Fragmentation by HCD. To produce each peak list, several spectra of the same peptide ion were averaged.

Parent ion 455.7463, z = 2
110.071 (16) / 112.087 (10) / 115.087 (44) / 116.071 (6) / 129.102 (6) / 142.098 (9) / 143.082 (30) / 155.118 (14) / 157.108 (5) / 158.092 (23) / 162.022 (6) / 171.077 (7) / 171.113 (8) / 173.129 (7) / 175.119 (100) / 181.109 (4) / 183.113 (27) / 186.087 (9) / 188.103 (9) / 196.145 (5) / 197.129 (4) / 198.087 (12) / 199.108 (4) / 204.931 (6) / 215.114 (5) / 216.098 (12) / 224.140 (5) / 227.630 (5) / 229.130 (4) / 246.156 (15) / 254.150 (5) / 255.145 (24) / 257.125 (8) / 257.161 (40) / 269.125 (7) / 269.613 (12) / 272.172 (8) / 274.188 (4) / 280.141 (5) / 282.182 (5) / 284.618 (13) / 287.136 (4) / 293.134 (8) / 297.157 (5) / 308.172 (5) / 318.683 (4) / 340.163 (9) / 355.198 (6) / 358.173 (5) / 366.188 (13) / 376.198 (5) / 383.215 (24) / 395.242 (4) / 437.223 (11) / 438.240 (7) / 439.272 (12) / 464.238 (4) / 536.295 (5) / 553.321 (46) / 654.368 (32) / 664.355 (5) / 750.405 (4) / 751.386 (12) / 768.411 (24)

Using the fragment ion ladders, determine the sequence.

Precursor m/z 455.7463 at 2+ works out to 909.478 Da neutral mass.

Here is the y series, read from the C-terminus and starting from water plus a proton (19.018):
y1 175.119: +156.101 = R
y2 246.156: +71.037 = A
y3 383.215: +137.059 = H
y5 553.321: +170.106 = a gap consistent with A + V, or G + L/I
y6 654.368: +101.047 = T
y7 768.411: +114.043 = N
Taking the last y ion from MH+ leaves 142.07 = possibly A + A

Here is the b series, read from the N-terminus and starting from a proton (1.007):
b2 143.082: +142.075 = possibly A + A
b3 257.125: +114.043 = N
b4 358.173: +101.048 = T

Partial sequence: <142.075>NT<170.106>HAR.

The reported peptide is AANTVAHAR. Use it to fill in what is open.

AA weighs 142.074, for the gap of 142.075.
VA weighs 170.106, for the gap of 170.106.
Its calculated mass is 909.478 Da, and the precursor gives 909.478.

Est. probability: 99%
Peaks accounted for: 110.07 is H immonium, 112.09 is R-NH3 immonium, 115.09 is a_2, 143.08 is b_2, 157.11 is y_1-H2O, 158.09 is y_1-NH3, 171.11 is VA internal, 175.12 is y_1, 186.09 is AN internal, 188.10 is NT-CO internal, 198.09 is NT-H2O internal, 216.10 is NT internal, 227.63 is y_4++, 229.13 is a_3, 246.16 is y_2, 257.13 is b_3, 269.13 is ANT-H2O internal, 280.14 is AHA internal, 287.14 is ANT internal, 308.17 is VAH internal, 318.68 is y_6-H2O++, 340.16 is b_4-H2O, 358.17 is b_4, 366.19 is y_3-NH3, 376.20 is y_7-NH3++, 383.22 is y_3, 437.22 is y_4-NH3, 536.30 is y_5-NH3, 553.32 is y_5, 654.37 is y_6, 750.41 is y_7-H2O, 751.39 is y_7-NH3, 768.41 is y_7